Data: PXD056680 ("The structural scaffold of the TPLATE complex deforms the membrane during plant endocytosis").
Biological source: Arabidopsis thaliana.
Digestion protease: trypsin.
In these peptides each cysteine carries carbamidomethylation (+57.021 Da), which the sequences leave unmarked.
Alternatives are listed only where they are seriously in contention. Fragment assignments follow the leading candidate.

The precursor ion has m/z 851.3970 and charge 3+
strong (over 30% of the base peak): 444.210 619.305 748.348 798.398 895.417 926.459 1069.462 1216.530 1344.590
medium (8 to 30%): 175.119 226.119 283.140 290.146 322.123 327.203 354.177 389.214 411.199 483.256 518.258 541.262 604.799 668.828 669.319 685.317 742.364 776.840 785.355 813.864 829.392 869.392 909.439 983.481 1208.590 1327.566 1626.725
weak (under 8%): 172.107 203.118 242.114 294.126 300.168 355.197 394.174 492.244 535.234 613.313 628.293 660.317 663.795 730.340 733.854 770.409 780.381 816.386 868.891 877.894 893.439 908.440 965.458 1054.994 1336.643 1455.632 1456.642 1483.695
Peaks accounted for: none made
Matches: no peptide assigned
Precursor neutral mass: 2551.169 Da